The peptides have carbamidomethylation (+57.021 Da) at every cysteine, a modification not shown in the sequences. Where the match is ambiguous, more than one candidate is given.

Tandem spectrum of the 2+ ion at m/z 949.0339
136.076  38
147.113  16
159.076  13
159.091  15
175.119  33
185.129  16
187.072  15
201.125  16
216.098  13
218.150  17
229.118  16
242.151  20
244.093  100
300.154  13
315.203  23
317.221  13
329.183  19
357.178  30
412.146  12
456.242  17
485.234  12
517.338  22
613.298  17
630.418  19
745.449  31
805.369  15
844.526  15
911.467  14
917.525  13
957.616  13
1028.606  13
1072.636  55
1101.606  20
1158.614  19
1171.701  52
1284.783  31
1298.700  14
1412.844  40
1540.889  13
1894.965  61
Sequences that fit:
* GDALQGALVDLVDLSLVAK, probability 99%
Matched intensity: 66% | Bond coverage: 14 of 18 | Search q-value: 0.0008 | Protein match: DNA protection during starvation protein (dps, A0ABY3YXL0) | Residues: 17-35 | Organism: Streptomyces rimosus | Observed mass: 1896.053 Da | Cleavage: one end was not made by the enzyme
Fragment annotation: y(1) (147.113), internal DA-CO (159.076), internal AL (185.129), internal DA (187.072), y(2)-NH3 (201.125), a(3) (216.098), y(2) (218.150), internal DL (229.118), internal LQ (242.151), b(3) (244.093), y(3) (317.221), a(4) (329.183), b(4) (357.178), b(5) (485.234), y(5) (517.338), b(7) (613.298), y(6) (630.418), y(7) (745.449), y(8) (844.526), y(9) (957.616), y(10) (1072.636), y(11) (1171.701), y(12) (1284.783), y(14) (1412.844), y(15) (1540.889)

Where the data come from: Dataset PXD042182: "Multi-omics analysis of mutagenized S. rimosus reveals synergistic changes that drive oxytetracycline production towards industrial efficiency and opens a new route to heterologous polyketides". The sample analysed here came from Streptomyces rimosus subsp. rimosus. Conditions of this sample: material: cells. Protease: trypsin. Run on Q Exactive HF. Fragments with a clear isotope pattern were recalculated as singly charged ions.